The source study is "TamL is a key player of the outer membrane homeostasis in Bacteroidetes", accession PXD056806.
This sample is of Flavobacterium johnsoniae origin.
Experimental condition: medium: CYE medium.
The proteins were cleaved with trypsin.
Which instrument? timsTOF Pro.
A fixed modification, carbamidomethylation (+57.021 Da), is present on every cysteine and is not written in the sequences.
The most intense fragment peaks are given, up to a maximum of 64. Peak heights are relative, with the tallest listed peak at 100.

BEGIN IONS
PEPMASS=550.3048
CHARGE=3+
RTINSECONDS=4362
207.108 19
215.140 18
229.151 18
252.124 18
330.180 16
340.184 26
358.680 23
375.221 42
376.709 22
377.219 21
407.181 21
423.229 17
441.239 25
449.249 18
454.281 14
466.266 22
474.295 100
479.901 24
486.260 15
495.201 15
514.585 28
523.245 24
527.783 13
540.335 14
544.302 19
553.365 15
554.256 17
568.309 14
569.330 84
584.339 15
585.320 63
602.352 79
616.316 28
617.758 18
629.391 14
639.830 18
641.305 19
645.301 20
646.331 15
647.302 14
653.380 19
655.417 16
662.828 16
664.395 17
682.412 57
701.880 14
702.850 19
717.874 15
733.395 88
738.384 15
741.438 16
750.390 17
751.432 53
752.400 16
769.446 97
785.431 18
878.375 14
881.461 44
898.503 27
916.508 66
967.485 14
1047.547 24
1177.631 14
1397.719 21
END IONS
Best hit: KTPLELSFMQVEKV [0.99]
Modified residues: none; Calculated monoisotopic mass: 1647.8906 Da; Error: +1.2 ppm; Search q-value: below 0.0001; Protein match: Transcription termination/antitermination protein NusG (nusG, A0A1M5U8Q4); Protein positions: 170-183
Marked peaks: y2-17 (229.15), int. PLE (340.18), y6-17^2+ (358.68), y3 (375.22), b7-17^2+ (376.71), y4 (474.30), parent-18^3+ (544.30), b5 (569.33), y5-18 (584.34), y5-17 (585.32), y5 (602.35), b6-18 (664.40), b6 (682.41), y12-17^2+ (701.88), y6 (733.40), b7-18 (751.43), y13-17^2+ (752.40), b7 (769.45), b8-18 (898.50), b8 (916.51), y8 (967.49), b9 (1047.55)